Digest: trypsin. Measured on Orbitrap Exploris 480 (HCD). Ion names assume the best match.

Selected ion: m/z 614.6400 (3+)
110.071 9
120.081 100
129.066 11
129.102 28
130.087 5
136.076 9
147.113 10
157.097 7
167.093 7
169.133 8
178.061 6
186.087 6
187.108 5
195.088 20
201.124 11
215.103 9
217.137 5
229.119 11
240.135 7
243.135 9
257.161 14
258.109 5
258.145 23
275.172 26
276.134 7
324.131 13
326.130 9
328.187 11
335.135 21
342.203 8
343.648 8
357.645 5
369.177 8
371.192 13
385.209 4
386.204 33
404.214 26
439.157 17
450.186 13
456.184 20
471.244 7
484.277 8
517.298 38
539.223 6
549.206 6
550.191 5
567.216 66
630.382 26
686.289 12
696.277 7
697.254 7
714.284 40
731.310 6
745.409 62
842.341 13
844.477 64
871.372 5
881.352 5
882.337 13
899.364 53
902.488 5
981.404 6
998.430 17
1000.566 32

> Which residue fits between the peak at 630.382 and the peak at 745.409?
The distance between the peaks is 115.027, which fits the residue mass of aspartate (D), 115.027.

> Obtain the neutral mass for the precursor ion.
In daltons, 1840.898, from (m/z − 1.00728) × 3.

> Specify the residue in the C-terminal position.
Lysine, i.e. K.

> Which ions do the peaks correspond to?
y1 (147.11) | y2 (275.17) | y3 (404.21) | y4 (517.30) | y5 (630.38) | y6 (745.41) | y7 (844.48) | y9 (1000.57) | b2 (195.09) | b3 (324.13) | b4 (439.16) | b5 (567.22) | b6 (714.28) | b6(2+) (357.65) | b7 (842.34) | b8 (899.36) | b8(2+) (450.19) | b9 (998.43) | y1-18 (129.10) | y1-17 (130.09) | y2-18 (257.16) | y2-17 (258.15) | y3-18 (386.20) | b5-18 (549.21) | b5-17 (550.19) | b6-18 (696.28) | b6-17 (697.25) | b8-18 (881.35) | b8-17 (882.34) | b9-17 (981.40) | a2 (167.09) | a5 (539.22) | a6 (686.29) | a8 (871.37) | GV internal (157.10) | QG internal (186.09) | VD-28 internal (187.11) | DI-28 internal (201.12) | VD internal (215.10) | DI internal (229.12) | IE internal (243.14) | EQ internal (258.11) | QF internal (276.13) | VDI internal (328.19) | DII internal (342.20) | IEQ internal (371.19) | DIIE internal (471.24) | IIEQ internal (484.28) | imm(H) (110.07) | imm(F) (120.08)

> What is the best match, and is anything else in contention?
* GHEDQFQGVVDIIEQK	near certain

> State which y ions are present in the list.
y1, y2, y3, y4, y5, y6, y7 and y9.

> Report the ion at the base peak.
The annotation at m/z 120.081 is imm(F), which stands for the immonium ion of phenylalanine.

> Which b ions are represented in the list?
b2, b3, b4, b5, b6, b7, b8 and b9.

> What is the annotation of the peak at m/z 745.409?
m/z 745.409, ion y6, the last 6 residues (DIIEQK), charge 1+.